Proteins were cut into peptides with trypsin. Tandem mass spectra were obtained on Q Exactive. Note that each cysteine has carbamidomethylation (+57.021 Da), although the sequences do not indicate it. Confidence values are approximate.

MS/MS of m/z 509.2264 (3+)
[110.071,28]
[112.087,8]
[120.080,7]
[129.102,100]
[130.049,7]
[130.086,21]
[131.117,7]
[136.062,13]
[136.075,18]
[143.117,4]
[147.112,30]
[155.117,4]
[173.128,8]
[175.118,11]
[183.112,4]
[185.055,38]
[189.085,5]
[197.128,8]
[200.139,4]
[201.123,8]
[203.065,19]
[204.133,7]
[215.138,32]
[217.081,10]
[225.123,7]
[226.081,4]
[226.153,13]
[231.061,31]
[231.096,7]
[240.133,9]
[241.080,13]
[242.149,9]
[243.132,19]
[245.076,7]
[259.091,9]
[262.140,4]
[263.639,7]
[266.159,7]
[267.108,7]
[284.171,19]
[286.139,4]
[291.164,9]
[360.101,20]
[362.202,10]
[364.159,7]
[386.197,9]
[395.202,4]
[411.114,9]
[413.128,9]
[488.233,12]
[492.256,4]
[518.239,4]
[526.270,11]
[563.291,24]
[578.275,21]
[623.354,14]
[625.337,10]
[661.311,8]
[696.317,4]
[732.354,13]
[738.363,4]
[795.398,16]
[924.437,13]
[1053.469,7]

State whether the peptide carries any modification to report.
Negative.

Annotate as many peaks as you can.
147.112 -> y1 | 284.171 -> y2 | 623.354 -> y5 | 795.398 -> y7 | 924.437 -> y8 | 231.061 -> b2 | 360.101 -> b3 | 129.102 -> y1-H2O | 130.086 -> y1-NH3 | 266.159 -> y2-H2O | 395.202 -> y3-H2O | 492.256 -> y4-H2O | 518.239 -> y9-H2O^2 | 203.065 -> a2 | 286.139 -> internal GDL | 364.159 -> internal PEH | 110.071 -> imm. H

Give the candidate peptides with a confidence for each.
DDEIEEGDLPEHK
ID confidence: 0.99
Next best: none in contention

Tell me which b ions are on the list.
b2 and b3.

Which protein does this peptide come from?
LRP chaperone MESD (MESD, G7MYN0, Macaca mulatta), residues 73 to 85.